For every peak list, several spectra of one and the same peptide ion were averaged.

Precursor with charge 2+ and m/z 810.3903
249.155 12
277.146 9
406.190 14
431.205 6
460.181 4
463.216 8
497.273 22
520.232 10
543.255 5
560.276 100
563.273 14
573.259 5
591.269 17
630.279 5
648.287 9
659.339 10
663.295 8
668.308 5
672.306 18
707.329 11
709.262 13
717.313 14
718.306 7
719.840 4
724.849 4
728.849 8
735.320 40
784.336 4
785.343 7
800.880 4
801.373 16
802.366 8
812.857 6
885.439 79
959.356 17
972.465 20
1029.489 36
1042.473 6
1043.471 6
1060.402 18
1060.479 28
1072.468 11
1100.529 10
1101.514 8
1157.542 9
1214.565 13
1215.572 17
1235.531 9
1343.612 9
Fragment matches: y5 (560.276), y8 (885.439), b8 (735.320), y10 (1029.489), b11 (1060.479), y9 (972.465), y14 2+ (672.306), b6 (591.269), y13 isotope (1215.572), p-H2O 2+ (801.373), a6 (563.273), b3 (406.190), b8-H2O (717.313), y13 (1214.565), a2 (249.155), a8 (707.329), y11 (1100.529), y6 (659.339), b5 (520.232), y14 (1343.612), b7 (648.287), b2 (277.146), b12 (1157.542), y11 isotope (1101.514), y14-H2O 2+ (663.295), y15 2+ (728.849), b4 (463.216), b8-H2O isotope (718.306), b11-H2O isotope (1043.471), b11-H2O (1042.473), b6-H2O (573.259), y5-NH3 (543.255), b7-H2O (630.279), y15-H2O 2+ (719.840)
Best match: YLEGGAGSPEVPMNAK
Conf.: 0.99
PTMs: none
Molecular formula: C70H110N18O24S
Share of listed intensity explained: 81%
Backbone bonds with an ion: 11 of 15

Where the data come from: Taxonomy: Zea mays. The fragmentation method was CID.